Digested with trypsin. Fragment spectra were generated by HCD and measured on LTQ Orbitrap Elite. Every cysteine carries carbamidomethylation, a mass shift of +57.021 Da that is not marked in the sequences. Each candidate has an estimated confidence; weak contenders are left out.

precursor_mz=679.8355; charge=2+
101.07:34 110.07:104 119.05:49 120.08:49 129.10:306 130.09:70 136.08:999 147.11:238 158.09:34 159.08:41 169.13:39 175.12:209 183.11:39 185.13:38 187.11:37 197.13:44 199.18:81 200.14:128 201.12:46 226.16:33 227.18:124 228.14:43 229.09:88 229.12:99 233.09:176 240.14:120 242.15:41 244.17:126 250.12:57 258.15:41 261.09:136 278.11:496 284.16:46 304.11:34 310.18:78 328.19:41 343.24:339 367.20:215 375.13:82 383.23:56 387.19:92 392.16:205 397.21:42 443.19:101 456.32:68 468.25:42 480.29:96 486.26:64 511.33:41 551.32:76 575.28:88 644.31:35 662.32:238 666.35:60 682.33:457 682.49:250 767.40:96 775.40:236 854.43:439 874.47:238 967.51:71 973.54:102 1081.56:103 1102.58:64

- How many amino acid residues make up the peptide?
  The peptide has 12 residues.

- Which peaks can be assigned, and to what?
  {"147.11": "y1 +K", "310.18": "y2 +Y", "367.20": "y3 +G", "480.29": "y4 +L", "551.32": "y5 +A", "666.35": "y6 +D", "767.40": "y7 +T", "854.43": "y8 +S", "967.51": "y9 +I", "1081.56": "y10 +N", "278.11": "b2 +YN", "392.16": "b3 +N", "129.10": "y1-H2O", "130.09": "y1-NH3", "261.09": "b2-NH3", "375.13": "b3-NH3", "250.12": "a2", "183.11": "internal-IS-H2O", "185.13": "internal-AL", "200.14": "internal-NI-CO", "201.12": "internal-IS", "228.14": "internal-NI", "229.09": "internal-NN", "242.15": "internal-ALG", "304.11": "internal-STD", "136.08": "imm Y"}

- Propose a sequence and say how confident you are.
  YNNISTDALGYK - confident
Another precursor seems to contribute: ASVEVVISPTSDR (2+, m/z 680.36): b2 159.08, y1 175.12, b3 258.15, b4 387.19, b5 486.26, y5 575.28, y6 662.32, y7 775.40, y8 874.47, y9 973.54, y10 1102.58